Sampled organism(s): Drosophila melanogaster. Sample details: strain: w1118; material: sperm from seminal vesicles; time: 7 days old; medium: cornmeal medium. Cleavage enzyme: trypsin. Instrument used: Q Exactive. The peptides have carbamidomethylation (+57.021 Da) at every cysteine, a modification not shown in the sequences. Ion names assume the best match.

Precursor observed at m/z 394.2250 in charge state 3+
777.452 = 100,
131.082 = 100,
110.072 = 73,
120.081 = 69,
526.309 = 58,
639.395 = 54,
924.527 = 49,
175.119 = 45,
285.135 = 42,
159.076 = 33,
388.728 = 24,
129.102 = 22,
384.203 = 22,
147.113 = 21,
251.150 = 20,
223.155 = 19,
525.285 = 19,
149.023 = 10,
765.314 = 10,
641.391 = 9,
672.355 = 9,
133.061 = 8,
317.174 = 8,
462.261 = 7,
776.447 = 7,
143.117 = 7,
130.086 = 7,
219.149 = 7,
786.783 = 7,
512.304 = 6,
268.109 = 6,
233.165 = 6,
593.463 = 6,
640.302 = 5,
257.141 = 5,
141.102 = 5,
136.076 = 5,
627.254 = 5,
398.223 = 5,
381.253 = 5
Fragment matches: y1 +R (175.119) | y4 +HTL (526.309) | y5 +I (639.395) | y6 +H (776.447) | y6++ (388.728) | y7++ +F (462.261) | b2 +SA (159.076) | a2 (131.082) | int(HI-CO) (223.155) | int(HI) (251.150) | int(FH-CO) (257.141) | int(FH) (285.135) | int(VFH) (384.203) | Imm-H (110.072) | Imm-F (120.081)
Plausible peptides:
  SAVFHIHTLR | 0.99
Modified residues: none; Chemical formula: C54H85N17O13; Precursor mass error: +1.6 ppm; Explained intensity: 62%; Cleavages seen: 6 of 9; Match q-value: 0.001; Observed mass: 1179.653 Da; Order taken from the database: S1-A2, H7-L9